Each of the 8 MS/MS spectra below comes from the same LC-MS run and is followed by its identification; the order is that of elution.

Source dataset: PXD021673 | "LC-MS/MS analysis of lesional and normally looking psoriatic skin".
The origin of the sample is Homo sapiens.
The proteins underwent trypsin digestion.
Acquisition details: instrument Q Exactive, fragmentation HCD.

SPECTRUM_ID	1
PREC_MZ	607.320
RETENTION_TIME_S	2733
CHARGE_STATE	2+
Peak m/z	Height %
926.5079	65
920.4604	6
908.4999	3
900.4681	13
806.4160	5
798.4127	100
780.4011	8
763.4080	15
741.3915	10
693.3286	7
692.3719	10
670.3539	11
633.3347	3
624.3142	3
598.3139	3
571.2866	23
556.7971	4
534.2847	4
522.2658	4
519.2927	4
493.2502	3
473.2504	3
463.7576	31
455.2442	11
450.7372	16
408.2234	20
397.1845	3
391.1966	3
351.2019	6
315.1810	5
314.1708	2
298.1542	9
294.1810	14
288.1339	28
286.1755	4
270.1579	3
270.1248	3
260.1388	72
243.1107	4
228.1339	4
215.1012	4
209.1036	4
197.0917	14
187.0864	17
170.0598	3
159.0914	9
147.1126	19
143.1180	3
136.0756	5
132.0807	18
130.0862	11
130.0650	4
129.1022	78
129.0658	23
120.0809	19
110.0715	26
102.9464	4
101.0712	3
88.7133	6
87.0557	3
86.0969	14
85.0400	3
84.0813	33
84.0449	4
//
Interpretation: TWKGAVYGGFK [confident, 99%]
Calculated monoisotopic mass: 1212.6291 Da | Cleavages seen: 10 of 10 | From protein: All-trans-retinol dehydrogenase [NAD(+)] ADH1B (ADH1B, P00325) | Organism: Homo sapiens
Assigned peaks:
  84.0813 imm. K-NH3
  101.0712 internal GA-CO
  120.0809 imm. F
  129.0658 internal GA
  129.1022 y1-H2O
  130.0862 y1-NH3
  136.0756 imm. Y
  147.1126 y1
  159.0914 imm. W
  228.1339 internal GAV
  260.1388 a2
  270.1248 b2-H2O
  288.1339 b2
  294.1810 y2
  315.1810 internal WK
  351.2019 y3
  391.1966 y4-NH3
  408.2234 y4
  455.2442 b4-H2O
  463.7576 y9(2+)
  473.2504 b4
  556.7971 y10(2+)
  571.2866 y5
  598.3139 precursor-H2O(2+)
  670.3539 y6
  741.3915 y7
  798.4127 y8
  806.4160 b7
  920.4604 b9
  926.5079 y9

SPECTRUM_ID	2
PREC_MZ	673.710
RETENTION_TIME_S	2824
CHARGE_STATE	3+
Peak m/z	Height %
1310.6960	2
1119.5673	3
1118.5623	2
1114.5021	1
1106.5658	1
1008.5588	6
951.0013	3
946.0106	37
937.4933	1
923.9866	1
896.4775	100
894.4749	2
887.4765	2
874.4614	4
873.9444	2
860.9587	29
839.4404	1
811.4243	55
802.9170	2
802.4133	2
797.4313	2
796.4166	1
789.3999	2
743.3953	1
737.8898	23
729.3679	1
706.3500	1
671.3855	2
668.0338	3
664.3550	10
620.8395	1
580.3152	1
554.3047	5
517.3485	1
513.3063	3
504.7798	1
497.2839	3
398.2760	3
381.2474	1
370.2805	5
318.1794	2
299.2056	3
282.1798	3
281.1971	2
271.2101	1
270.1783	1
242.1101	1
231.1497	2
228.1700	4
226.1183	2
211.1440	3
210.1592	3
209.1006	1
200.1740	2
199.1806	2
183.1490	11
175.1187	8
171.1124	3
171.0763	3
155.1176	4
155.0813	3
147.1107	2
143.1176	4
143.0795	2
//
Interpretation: KVAVFFSNTPTRASPQLR [confident, 99%]
Calculated monoisotopic mass: 2018.1061 Da | Cleavages seen: 9 of 17 | From protein: Collagen alpha-3(VI) chain (COL6A3, P12111) | Organism: Homo sapiens
Assigned peaks:
  143.1176 internal VA-CO
  171.1124 internal VA
  175.1187 y1
  200.1740 a2
  210.1592 b2-H2O
  211.1440 b2-NH3
  226.1183 internal PQ
  228.1700 b2
  270.1783 internal VAV
  271.2101 a3
  281.1971 b3-H2O
  282.1798 b3-NH3
  299.2056 b3
  318.1794 internal AVF
  370.2805 a4
  381.2474 b4-NH3
  398.2760 b4
  504.7798 y9-NH3(2+)
  620.8395 y11(2+)
  664.3550 y12(2+)
  668.0338 precursor-NH3(3+)
  671.3855 y6
  737.8898 y13(2+)
  802.4133 y14-H2O(2+)
  802.9170 y14-NH3(2+)
  811.4243 y14(2+)
  860.9587 y15(2+)
  887.4765 y16-H2O(2+)
  896.4775 y16(2+)
  937.4933 y17-NH3(2+)
  946.0106 y17(2+)
  1008.5588 y9-NH3

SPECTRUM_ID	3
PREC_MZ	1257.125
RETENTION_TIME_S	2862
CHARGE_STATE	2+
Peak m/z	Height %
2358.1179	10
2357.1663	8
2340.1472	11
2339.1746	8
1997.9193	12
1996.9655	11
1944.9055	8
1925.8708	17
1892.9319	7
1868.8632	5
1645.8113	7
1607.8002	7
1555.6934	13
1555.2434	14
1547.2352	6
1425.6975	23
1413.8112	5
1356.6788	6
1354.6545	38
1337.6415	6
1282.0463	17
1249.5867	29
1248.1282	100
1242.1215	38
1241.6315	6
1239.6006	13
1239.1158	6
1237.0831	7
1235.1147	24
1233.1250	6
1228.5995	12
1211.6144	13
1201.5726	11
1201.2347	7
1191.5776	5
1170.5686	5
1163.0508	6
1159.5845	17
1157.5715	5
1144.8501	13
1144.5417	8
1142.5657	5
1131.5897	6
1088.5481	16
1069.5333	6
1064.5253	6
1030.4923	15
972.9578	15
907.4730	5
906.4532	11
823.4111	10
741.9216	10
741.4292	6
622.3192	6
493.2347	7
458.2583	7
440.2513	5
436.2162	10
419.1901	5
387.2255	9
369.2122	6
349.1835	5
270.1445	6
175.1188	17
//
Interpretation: ISSVLAGGSC(cam)RAPSTYGGGLSVSSSR [probable, 90%]
Calculated monoisotopic mass: 2512.2340 Da | Cleavages seen: 10 of 25 | From protein: Keratin, type I cytoskeletal 14 (KRT14, P02533) | Organism: Homo sapiens
Assigned peaks:
  175.1188 y1
  270.1445 b3-H2O
  349.1835 y3
  369.2122 b4-H2O
  387.2255 b4
  419.1901 y4-NH3
  436.2162 y4
  622.3192 y6
  906.4532 y10
  1069.5333 y11
  1088.5481 b11
  1131.5897 a12
  1142.5657 b12-NH3
  1159.5845 b12
  1170.5686 y12
  1191.5776 y25-H2O(2+)
  1239.6006 b13-NH3
  1248.1282 precursor-H2O(2+)
  1337.6415 y14-NH3
  1354.6545 y14
  1425.6975 y15
  1607.8002 b16
  1868.8632 y19-NH3
  1925.8708 y20-NH3
  2339.1746 b25

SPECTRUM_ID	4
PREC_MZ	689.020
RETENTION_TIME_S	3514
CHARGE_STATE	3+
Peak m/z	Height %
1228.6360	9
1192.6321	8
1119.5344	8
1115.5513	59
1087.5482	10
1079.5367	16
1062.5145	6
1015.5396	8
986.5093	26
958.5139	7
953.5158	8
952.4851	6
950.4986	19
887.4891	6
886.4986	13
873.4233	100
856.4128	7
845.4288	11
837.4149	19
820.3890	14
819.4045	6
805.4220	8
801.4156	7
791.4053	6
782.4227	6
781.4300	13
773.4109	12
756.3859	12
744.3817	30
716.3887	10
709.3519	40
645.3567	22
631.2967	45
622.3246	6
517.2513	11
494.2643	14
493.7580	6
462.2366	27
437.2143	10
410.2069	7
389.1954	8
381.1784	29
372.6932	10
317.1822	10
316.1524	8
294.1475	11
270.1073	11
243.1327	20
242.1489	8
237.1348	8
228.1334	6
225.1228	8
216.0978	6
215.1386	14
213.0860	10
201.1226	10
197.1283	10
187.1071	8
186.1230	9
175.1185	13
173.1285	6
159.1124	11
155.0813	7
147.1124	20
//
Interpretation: RTMQNLEIELQSQLSM(ox)K [confident, 99%]
Calculated monoisotopic mass: 2064.0344 Da | Cleavages seen: 14 of 16 | From protein: Keratin, type I cytoskeletal 14 (KRT14, P02533) | Organism: Homo sapiens
Assigned peaks:
  147.1124 y1
  173.1285 internal LS-CO
  201.1226 internal LS
  215.1386 internal LE-CO
  216.0978 internal QS
  225.1228 internal LE-H2O
  228.1334 internal NL
  242.1489 internal LQ
  243.1327 internal LE
  294.1475 y2
  316.1524 b5(2+)
  317.1822 y3-CH4SO
  372.6932 b6(2+)
  381.1784 y3
  389.1954 b3
  410.2069 y7-H2O(2+)
  437.2143 b7(2+)
  493.7580 b8(2+)
  494.2643 y4
  517.2513 b4
  622.3246 y5
  631.2967 b5
  645.3567 y6-CH4SO
  709.3519 y6
  716.3887 a6
  744.3817 b6
  773.4109 y7-CH4SO
  819.4045 y7-H2O
  820.3890 y7-NH3
  837.4149 y7
  845.4288 a7
  873.4233 b7
  886.4986 y8-CH4SO
  950.4986 y8
  958.5139 a8
  986.5093 b8
  1015.5396 y9-CH4SO
  1062.5145 y9-NH3
  1079.5367 y9
  1087.5482 a9
  1115.5513 b9
  1192.6321 y10
  1228.6360 b10

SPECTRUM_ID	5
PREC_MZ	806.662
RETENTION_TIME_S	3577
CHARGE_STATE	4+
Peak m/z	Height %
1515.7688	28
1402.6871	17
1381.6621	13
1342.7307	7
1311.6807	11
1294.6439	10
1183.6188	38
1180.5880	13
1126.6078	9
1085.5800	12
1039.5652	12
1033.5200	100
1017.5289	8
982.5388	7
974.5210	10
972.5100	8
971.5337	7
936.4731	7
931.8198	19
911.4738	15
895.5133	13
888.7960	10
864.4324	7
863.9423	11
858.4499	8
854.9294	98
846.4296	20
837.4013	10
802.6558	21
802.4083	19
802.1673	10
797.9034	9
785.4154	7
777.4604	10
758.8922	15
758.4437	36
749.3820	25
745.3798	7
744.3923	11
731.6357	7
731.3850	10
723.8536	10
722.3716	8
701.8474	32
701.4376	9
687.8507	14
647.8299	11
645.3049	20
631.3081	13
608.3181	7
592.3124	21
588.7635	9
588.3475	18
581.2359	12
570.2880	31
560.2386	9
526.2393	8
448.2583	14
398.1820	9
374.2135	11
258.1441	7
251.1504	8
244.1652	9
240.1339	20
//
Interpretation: (ac)-MEKEETTRELLLPNWQGSGSHGLTIAQR [confident, 99%]
Calculated monoisotopic mass: 3222.6092 Da | Cleavages seen: 19 of 27 | From protein: Neuroblast differentiation-associated protein AHNAK (AHNAK, Q09666) | Organism: Homo sapiens
Assigned peaks:
  240.1339 internal EK-H2O
  258.1441 internal EK
  374.2135 y3
  398.1820 internal PNW
  448.2583 y8(2+)
  526.2393 internal PNWQ
  560.2386 b4
  570.2880 y16(3+)
  588.3475 y5
  588.7635 b9(2+)
  592.3124 y12(2+)
  645.3049 b10(2+)
  647.8299 y13-NH3(2+)
  701.4376 y6
  701.8474 b11(2+)
  749.3820 y14(2+)
  758.4437 y7
  797.9034 b13-H2O(2+)
  802.1673 precursor-H2O(4+)
  802.4083 precursor-NH3(4+)
  802.6558 precursor-NH3(4+) M+1
  854.9294 y16(2+)
  863.9423 b14(2+)
  888.7960 y24(3+)
  895.5133 y8
  911.4738 y17(2+)
  931.8198 y25(3+)
  974.5210 y26(3+)
  982.5388 y9
  1017.5289 y27(3+)
  1039.5652 y10
  1126.6078 y11
  1183.6188 y12
  1294.6439 y13-NH3
  1311.6807 y13
  1402.6871 b11
  1515.7688 b12
Apparently also in the isolation window: MTSNFPVDLSDYPK (2+, m/z 807.38): y2 244.1652, b5 581.2359, y6 722.3716, y7 837.4013, y8 936.4731, y9 1033.5200, y10 1180.5880, y12 1381.6621

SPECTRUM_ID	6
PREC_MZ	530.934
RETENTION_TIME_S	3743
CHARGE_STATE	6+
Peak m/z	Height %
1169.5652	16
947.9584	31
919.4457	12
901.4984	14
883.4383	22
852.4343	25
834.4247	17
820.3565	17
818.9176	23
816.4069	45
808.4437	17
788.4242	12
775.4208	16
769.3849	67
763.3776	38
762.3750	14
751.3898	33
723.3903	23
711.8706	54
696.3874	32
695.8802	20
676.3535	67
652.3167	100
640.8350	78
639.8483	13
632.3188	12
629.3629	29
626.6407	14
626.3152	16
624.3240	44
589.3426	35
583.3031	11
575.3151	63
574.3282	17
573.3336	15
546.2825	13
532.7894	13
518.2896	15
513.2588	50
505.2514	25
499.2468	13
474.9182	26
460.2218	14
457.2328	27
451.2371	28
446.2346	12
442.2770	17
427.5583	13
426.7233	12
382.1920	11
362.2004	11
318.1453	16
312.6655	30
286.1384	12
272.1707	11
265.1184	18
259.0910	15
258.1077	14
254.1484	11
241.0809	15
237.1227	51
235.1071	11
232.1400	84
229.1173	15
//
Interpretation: SRGFGFVTYATVEEVDAAMNARPHKVDGR [confident, 99%]
Calculated monoisotopic mass: 3179.5571 Da | Cleavages seen: 17 of 28
Assigned peaks:
  229.1173 internal VE
  232.1400 y2
  235.1071 internal YA
  237.1227 internal TY-CO
  241.0809 internal EE-H2O
  258.1077 internal DAA
  259.0910 internal EE
  265.1184 internal TY
  286.1384 internal VDA
  426.7233 b8(2+)
  427.5583 y11(3+)
  446.2346 y4
  451.2371 y12(3+)
  474.9182 y13(3+)
  499.2468 b9-H2O(2+)
  505.2514 b5
  513.2588 y14(3+)
  518.2896 y9(2+)
  546.2825 y15(3+)
  574.3282 y5
  575.3151 y10(2+)
  624.3240 a6
  640.8350 y11(2+)
  652.3167 b6
  676.3535 y12(2+)
  711.8706 y13(2+)
  723.3903 a7
  751.3898 b7
  769.3849 y14(2+)
  808.4437 y7
  818.9176 y15(2+)
  834.4247 b8-H2O
  852.4343 b8
  883.4383 y16(2+)
  947.9584 y17(2+)
  1169.5652 b11-H2O

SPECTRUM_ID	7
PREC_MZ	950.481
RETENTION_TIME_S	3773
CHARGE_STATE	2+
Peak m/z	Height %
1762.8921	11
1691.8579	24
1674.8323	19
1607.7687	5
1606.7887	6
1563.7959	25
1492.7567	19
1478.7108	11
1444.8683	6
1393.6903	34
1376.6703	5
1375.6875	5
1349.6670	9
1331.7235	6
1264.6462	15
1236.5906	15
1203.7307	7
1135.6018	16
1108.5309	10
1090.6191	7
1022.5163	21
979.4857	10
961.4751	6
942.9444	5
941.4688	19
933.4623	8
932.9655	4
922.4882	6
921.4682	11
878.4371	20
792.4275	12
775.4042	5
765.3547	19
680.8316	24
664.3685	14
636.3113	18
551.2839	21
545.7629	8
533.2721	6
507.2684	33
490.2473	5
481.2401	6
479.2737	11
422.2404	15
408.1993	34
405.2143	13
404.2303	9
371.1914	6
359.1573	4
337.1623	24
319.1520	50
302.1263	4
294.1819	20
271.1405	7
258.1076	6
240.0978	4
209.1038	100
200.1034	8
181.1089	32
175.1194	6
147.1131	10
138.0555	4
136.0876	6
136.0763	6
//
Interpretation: HAQAVEELTEQLEQFK [confident, 99%]
Calculated monoisotopic mass: 1898.9374 Da | Cleavages seen: 15 of 15 | From protein: Myosin-11 (MYH11, P35749) | Organism: Homo sapiens
Assigned peaks:
  147.1131 y1
  181.1089 a2
  200.1034 internal AQ
  209.1038 b2
  240.0978 internal EQ-H2O
  258.1076 internal EQ
  271.1405 internal AQA
  294.1819 y2
  319.1520 b3-H2O
  337.1623 b3
  359.1573 internal TEQ
  371.1914 internal EQL
  404.2303 y3-H2O
  405.2143 y3-NH3
  408.1993 b4
  422.2404 y3
  479.2737 a5
  481.2401 b9-H2O(2+)
  490.2473 b9(2+)
  507.2684 b5
  533.2721 y4-H2O
  545.7629 b10-H2O(2+)
  551.2839 y4
  636.3113 b6
  664.3685 y5
  765.3547 b7
  775.4042 y6-NH3
  792.4275 y6
  878.4371 b8
  921.4682 y7
  941.4688 precursor-H2O(2+)
  961.4751 b9-H2O
  979.4857 b9
  1022.5163 y8
  1108.5309 b10
  1135.6018 y9
  1236.5906 b11
  1264.6462 y10
  1349.6670 b12
  1375.6875 y11-H2O
  1376.6703 y11-NH3
  1393.6903 y11
  1478.7108 b13
  1492.7567 y12
  1563.7959 y13
  1606.7887 b14
  1674.8323 y14-NH3
  1691.8579 y14
  1762.8921 y15

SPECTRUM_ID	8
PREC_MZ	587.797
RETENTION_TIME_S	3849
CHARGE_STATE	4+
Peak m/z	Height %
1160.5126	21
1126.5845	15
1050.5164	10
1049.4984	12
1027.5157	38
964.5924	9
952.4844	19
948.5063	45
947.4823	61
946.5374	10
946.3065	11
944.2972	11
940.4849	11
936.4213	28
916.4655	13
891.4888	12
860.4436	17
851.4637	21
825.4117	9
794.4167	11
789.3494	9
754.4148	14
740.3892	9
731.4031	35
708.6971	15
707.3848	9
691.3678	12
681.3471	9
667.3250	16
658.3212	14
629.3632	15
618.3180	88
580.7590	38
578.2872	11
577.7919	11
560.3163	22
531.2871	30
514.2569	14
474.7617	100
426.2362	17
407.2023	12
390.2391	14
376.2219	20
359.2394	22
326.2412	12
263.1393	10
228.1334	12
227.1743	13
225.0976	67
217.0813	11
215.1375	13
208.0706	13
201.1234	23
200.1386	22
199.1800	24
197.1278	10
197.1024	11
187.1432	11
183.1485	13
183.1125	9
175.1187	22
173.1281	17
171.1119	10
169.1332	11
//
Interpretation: SHFGRDLMTDLKSEISGDLAR [confident, 99%]
Calculated monoisotopic mass: 2347.1590 Da | Cleavages seen: 10 of 20 | From protein: Annexin A6 (ANXA6, P08133) | Organism: Homo sapiens
Assigned peaks:
  175.1187 y1
  197.1024 a2
  225.0976 b2
  359.2394 y3
  407.2023 b7(2+)
  514.2569 y5-NH3
  531.2871 y5
  580.7590 b10(2+)
  618.3180 y6
  708.6971 y19(3+)
  731.4031 y7
  860.4436 y8
  947.4823 y9
  1160.5126 b10